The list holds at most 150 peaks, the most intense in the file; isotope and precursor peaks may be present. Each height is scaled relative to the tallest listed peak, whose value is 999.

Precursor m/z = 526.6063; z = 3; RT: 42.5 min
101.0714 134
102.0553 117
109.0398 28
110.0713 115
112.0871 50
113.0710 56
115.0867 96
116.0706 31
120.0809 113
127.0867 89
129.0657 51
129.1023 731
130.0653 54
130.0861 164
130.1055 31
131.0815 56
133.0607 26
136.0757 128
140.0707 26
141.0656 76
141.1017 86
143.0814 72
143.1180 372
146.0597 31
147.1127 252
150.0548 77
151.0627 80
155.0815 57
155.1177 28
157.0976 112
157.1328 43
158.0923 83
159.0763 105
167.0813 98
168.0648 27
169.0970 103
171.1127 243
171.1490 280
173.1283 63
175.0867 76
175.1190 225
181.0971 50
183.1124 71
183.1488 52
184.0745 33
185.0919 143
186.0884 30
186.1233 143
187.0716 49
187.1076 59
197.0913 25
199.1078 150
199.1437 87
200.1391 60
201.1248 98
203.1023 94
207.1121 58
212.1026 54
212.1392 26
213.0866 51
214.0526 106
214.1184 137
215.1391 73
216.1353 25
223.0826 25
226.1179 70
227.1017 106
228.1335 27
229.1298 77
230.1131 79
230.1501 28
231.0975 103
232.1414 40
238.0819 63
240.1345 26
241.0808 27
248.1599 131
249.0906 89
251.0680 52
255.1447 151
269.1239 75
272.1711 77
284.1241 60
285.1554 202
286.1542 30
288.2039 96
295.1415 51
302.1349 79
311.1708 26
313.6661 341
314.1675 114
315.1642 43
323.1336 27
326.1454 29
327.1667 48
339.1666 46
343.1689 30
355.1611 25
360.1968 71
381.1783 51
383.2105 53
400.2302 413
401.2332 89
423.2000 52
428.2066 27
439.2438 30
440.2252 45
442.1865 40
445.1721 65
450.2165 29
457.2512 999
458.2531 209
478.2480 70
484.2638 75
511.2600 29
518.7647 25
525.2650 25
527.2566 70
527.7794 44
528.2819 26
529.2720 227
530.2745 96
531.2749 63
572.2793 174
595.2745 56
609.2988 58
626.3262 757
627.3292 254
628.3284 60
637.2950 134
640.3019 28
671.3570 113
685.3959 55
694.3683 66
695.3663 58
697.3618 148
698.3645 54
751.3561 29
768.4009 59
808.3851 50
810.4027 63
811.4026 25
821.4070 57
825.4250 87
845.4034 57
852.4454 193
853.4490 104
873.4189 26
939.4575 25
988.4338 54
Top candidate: AVNVTGPNGAAPEGAPR
Assignment confidence: 0.99
Also possible: nothing close
Modified residues: none
Monoisotopic mass: 1576.7958 Da
Mass error: +0.8 ppm
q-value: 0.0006
Organism: Chlorella vulgaris
Stretches of unproven order: A1-V2, V4-G6, G14-A15
Peaks accounted for: 626.3262 y6+, 400.2302 y4+, 143.1180 a2+, 313.6661 y6++, 627.3292 y6+ 13C, 171.1127 b2+, 529.2720 y5+, 175.1190 y1+, 285.1554 b3+, 255.1447 y2-NH3+, 697.3618 y7+, 102.0553 immonium E, 314.1675 y6++ 13C, 530.2745 y5+ 13C, 401.2332 y4+ 13C, 825.4250 y9+, 158.0923 y1-NH3+, 272.1711 y2+, 269.1239 int(GPN), 226.1179 int(GAP), 531.2749 y5+ 13C2, 810.4027 b9+, 284.1241 int(PEG), 628.3284 y6+ 13C2, 768.4009 y8+, 609.2988 y6-NH3+, 698.3645 y7+ 13C, 112.0871 immonium R-NH3, 315.1642 int(NVT), 326.1454 int(GPNG), 511.2600 y5-H2O+, 240.1345 int(AAP), 355.1611 int(APEG), 811.4026 b9+ 13C, 939.4575 y10+, 518.7647 y11++

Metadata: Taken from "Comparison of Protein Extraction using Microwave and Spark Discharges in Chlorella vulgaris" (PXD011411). Sample from Chlorella vulgaris. Experimental condition: material: whole cells; treatment: spark discharge; extract: pellet; time: directly processed. The peptides come from proteins digested with trypsin. MS/MS on Q Exactive, fragmentation by HCD.